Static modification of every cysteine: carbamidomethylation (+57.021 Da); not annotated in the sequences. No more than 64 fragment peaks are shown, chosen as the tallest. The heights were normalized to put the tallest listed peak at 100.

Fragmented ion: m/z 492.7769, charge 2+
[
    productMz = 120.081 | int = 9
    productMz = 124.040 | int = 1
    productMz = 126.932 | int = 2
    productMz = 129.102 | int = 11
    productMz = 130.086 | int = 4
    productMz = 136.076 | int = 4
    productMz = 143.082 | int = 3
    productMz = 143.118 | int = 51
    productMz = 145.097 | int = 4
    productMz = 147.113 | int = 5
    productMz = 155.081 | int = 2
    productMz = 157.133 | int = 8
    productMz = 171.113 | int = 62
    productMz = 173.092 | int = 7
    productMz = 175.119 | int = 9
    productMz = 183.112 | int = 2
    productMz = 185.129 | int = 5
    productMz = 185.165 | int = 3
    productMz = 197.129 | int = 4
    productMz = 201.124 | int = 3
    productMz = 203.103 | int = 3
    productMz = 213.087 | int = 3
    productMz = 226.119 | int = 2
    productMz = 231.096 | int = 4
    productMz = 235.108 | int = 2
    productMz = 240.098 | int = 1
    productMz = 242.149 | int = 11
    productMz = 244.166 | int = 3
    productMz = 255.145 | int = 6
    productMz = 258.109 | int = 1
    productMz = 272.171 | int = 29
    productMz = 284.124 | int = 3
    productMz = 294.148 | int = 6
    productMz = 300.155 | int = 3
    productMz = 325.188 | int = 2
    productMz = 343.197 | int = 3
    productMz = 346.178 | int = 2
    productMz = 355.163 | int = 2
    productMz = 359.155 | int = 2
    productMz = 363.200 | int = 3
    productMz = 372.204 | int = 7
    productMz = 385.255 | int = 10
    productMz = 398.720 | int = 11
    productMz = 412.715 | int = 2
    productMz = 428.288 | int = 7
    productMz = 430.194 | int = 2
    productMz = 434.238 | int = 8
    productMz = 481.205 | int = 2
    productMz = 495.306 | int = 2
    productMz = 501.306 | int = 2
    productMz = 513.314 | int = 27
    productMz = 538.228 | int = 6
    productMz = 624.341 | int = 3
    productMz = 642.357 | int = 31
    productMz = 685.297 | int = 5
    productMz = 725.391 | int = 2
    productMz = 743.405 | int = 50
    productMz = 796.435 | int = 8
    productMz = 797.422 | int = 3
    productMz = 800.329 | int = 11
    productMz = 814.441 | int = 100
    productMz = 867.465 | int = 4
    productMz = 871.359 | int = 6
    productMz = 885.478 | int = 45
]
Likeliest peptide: VAATEQIPR (confidence 0.99)
Molecular formula: C42H73N13O14 | Explained intensity: 81% | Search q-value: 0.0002 | Measured neutral mass: 983.539 Da
Peak assignments:
143.082: internal-AA
143.118: a2
145.097: internal-AT-CO
155.081: internal-AT-H2O
171.113: b2
173.092: internal-AT
175.119: y1
203.103: internal-TE-CO
213.087: internal-TE-H2O
231.096: internal-TE
240.098: internal-EQ-H2O
242.149: b3
255.145: y2-NH3
258.109: internal-EQ
272.171: y2
325.188: b4-H2O
343.197: b4
359.155: internal-TEQ
363.200: y6-H2O^2
372.204: y6^2
385.255: y3
398.720: y7-H2O^2
430.194: internal-ATEQ
434.238: y8-H2O^2
495.306: y4-H2O
513.314: y4
624.341: y5-H2O
642.357: y5
725.391: y6-H2O
743.405: y6
796.435: y7-H2O
797.422: y7-NH3
814.441: y7
867.465: y8-H2O
885.478: y8

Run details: The enzyme used for digestion was trypsin. Dissociation method: HCD.